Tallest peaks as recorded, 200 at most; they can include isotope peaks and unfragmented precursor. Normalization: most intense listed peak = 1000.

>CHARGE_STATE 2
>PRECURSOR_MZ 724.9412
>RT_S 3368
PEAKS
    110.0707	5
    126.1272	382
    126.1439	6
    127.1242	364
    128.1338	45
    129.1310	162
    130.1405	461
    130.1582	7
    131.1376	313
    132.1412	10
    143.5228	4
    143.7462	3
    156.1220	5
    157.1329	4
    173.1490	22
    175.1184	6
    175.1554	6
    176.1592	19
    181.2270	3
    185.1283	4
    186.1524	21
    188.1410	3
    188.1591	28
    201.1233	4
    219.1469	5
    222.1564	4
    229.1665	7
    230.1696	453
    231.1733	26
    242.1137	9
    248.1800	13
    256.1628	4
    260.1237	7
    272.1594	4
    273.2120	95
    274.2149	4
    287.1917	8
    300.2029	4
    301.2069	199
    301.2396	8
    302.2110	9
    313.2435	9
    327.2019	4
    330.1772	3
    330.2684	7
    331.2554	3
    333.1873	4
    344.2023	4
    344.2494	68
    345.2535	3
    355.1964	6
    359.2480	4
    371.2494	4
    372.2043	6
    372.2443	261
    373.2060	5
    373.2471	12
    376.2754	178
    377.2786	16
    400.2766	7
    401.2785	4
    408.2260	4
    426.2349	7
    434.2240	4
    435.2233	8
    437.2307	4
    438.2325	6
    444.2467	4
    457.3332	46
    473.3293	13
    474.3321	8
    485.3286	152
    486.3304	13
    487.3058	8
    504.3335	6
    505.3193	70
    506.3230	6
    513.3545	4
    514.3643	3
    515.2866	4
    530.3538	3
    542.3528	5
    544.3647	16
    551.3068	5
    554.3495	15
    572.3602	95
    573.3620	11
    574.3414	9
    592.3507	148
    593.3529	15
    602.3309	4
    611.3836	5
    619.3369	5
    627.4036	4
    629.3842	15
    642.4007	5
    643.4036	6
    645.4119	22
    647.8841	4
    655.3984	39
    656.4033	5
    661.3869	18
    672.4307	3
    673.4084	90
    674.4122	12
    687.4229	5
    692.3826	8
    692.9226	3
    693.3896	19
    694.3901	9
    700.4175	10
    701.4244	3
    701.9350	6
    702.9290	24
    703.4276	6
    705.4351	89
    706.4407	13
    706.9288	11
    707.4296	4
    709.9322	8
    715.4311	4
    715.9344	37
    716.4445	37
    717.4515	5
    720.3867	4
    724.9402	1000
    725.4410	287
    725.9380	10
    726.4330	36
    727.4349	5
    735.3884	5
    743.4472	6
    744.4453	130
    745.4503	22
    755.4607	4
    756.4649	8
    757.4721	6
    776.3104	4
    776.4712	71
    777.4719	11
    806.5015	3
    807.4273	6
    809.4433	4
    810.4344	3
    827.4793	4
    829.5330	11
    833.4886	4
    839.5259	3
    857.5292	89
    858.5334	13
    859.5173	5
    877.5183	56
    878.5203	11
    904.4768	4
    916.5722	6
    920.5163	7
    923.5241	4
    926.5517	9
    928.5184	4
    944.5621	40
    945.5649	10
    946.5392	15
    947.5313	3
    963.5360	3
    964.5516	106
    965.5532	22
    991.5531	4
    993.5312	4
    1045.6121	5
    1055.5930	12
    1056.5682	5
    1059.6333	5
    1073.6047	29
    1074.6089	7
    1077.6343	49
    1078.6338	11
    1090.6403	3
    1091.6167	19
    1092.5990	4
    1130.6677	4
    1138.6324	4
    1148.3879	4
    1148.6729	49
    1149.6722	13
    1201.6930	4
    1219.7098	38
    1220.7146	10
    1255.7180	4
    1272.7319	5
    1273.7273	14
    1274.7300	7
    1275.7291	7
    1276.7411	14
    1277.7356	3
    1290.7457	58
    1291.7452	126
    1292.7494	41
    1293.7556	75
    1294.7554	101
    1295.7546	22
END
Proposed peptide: (tmt)-AALSTALSEK(tmt), 99%
Chemical formula: C58[13C]8H115N13[15N]2O20
Mass error: +1.8 ppm
Intensity explained: 83%
Bonds covered: 9 of 9
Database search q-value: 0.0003
Cleavage: one end was not made by the enzyme
Order taken from the database: none
What each peak is: y1 at 376.2754 | y2 at 505.3193 | y3 at 592.3507 | y4 at 705.4351 | y5 at 776.4712 | y6 at 877.5183 | y7 at 964.5516 | y8 at 1077.6343 | y9 at 1148.6729 | b1 at 301.2069 | b2 at 372.2443 | b3 at 485.3286 | b4 at 572.3602 | b5 at 673.4084 | b6 at 744.4453 | b7 at 857.5292 | b8 at 944.5621 | b9 at 1073.6047 | y1-NH3 at 359.2480 | y2-H2O at 487.3058 | y3-H2O at 574.3414 | y4-H2O at 687.4229 | y7-H2O at 946.5392 | y8-H2O at 1059.6333 | y9-H2O at 1130.6677 | b4-H2O at 554.3495 | b5-H2O at 655.3984 | b7-H2O at 839.5259 | b8-H2O at 926.5517 | b9-H2O at 1055.5930 | a1 at 273.2120 | a2 at 344.2494 | a3 at 457.3332 | a4 at 544.3647 | a5 at 645.4119 | a7 at 829.5330 | a8 at 916.5722 | a9 at 1045.6121 | precursor-H2O++ at 715.9344 | precursor++ at 724.9402 | internal-AL-CO at 157.1329 | internal-AL at 185.1283 | internal-LS at 201.1233 | internal-STA-H2O at 242.1137 | internal-STA at 260.1237 | internal-ALS at 272.1594 | internal-ALST at 373.2060 | whole tag at 230.1696 | reporter at 126.1272 | reporter at 127.1242 | reporter at 128.1338 | reporter at 129.1310 | reporter at 130.1405 | reporter at 131.1376 | reporter M+1 at 132.1412 | whole tag M+1 at 231.1733 | a1 M+1 at 274.2149 | b1 M+1 at 302.2110 | a2 M+1 at 345.2535 | b2 M+1 at 373.2471 | y1 M+1 at 377.2786 | b3 M+1 at 486.3304 | y2 M+1 at 506.3230 | b4 M+1 at 573.3620 | y3 M+1 at 593.3529 | b5-H2O M+1 at 656.4033 | b5 M+1 at 674.4122 | y4 M+1 at 706.4407 | precursor++ M+1 at 725.4410 | precursor++ M+2 at 725.9380 | b6 M+1 at 745.4503 | y5 M+1 at 777.4719 | b7 M+1 at 858.5334 | y6 M+1 at 878.5203 | b8 M+1 at 945.5649 | y7 M+1 at 965.5532 | b9 M+1 at 1074.6089 | y8 M+1 at 1078.6338 | y9 M+1 at 1149.6722

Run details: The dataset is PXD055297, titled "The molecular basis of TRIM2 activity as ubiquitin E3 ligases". Species listed for the study: Homo sapiens and Mus musculus. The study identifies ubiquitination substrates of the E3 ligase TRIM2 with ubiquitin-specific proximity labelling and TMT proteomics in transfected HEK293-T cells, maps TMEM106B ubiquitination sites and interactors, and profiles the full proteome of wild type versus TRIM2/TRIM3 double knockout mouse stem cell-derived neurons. Experimental condition: method: TMT isobaric labelling, high pH reversed-phase fractionation, nanoLC-MS/MS DDA; fraction: fraction 3. Enzymatic digestion was performed using trypsin. Fragmented by HCD.